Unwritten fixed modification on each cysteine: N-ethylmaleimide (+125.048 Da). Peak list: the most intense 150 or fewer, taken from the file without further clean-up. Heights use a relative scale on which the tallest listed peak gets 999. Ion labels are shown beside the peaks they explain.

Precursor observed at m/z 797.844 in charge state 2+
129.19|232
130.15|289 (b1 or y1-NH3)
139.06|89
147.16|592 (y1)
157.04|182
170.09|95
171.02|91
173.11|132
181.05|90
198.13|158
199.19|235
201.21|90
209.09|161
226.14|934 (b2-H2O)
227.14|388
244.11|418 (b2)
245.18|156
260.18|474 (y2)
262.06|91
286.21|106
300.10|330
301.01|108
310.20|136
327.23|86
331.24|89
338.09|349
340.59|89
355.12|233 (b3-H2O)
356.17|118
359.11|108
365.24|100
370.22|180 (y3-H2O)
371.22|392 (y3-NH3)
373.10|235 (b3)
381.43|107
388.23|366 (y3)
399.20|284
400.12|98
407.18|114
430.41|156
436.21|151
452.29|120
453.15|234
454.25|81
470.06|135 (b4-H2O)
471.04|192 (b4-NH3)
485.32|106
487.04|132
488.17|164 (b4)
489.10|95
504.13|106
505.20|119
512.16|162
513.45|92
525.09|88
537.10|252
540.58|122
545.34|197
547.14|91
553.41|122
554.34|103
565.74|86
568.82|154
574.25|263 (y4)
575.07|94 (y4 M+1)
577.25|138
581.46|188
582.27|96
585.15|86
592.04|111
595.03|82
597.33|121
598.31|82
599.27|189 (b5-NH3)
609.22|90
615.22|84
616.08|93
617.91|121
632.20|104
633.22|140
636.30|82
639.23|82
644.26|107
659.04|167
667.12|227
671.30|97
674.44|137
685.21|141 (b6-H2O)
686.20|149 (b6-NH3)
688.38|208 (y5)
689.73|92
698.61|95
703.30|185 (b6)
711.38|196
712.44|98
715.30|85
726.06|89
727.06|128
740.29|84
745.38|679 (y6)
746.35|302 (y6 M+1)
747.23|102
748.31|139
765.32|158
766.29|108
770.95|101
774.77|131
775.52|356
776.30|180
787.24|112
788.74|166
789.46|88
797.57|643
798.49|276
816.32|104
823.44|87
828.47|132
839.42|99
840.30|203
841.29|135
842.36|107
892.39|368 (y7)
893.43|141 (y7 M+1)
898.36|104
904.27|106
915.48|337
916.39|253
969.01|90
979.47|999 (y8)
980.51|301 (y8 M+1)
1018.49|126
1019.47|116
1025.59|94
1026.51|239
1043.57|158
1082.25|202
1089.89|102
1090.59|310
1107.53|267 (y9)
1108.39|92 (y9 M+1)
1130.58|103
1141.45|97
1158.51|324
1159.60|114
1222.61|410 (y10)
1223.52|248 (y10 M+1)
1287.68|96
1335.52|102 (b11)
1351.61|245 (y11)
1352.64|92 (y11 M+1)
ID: (ac)-SNEDQSM(ox)GNWQIK
Assignment confidence: very low, 30%

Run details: The study's record names Homo sapiens and Mus musculus. Conditions of this sample: extract: in-gel tryptic digest. Digested with trypsin. Instrument used: Orbitrap Fusion Lumos. Fragmentation used: HCD. Fragments were measured at unit resolution, so match them within 0.5 m/z.